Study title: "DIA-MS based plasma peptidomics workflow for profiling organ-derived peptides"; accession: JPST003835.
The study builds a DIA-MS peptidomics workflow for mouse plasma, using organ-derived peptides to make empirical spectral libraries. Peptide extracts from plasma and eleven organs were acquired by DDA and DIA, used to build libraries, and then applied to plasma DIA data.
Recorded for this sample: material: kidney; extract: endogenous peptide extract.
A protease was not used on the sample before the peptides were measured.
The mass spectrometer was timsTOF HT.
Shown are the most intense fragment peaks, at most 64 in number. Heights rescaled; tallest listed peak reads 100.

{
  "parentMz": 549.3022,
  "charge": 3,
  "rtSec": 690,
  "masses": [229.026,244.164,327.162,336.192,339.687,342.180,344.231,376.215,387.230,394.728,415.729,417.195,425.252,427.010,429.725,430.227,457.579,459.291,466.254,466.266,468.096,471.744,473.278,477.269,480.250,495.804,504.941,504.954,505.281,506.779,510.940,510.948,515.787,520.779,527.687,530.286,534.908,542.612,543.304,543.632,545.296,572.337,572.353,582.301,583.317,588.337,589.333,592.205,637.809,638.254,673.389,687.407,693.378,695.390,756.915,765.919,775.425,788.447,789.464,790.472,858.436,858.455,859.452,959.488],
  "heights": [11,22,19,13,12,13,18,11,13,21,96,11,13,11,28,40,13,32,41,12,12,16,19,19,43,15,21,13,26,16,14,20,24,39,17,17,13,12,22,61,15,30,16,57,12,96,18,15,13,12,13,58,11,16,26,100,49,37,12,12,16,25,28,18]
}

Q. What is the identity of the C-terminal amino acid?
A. That is proline (P).

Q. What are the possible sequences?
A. [-17.0265]-QKRADLYTVESKKP (high, 99%)

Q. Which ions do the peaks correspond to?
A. y2 = 244.164, y4 = 459.291, y5 = 588.337, y6 = 687.407, y7 = 788.447, y7^2 = 394.728, b5 = 582.301, b6 = 695.390, b7 = 858.455, b7^2 = 429.725, b8 = 959.488, b8^2 = 480.250, b13^2 = 765.919, b6-NH3^2 = 339.687, b8-NH3^2 = 471.744, b9-H2O^2 = 520.779, b13-H2O^2 = 756.915, parent-H2O^3 = 543.304, parent-NH3^3 = 543.632, int. SKK = 344.231, int. TVES = 417.195, int. LYTV = 477.269

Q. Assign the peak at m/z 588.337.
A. What appears at m/z 588.337 is y5, namely the last 5 residues (ESKKP), charge 1+.

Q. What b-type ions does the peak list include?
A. b5, b6, b7, b8 and b13.

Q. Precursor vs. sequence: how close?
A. That is an error of +0.8 ppm, since the calculated m/z is 549.3018.

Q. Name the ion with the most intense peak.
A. It is b13^2 at m/z 765.919: the first 13 residues (QKRADLYTVESKK), charge 2+.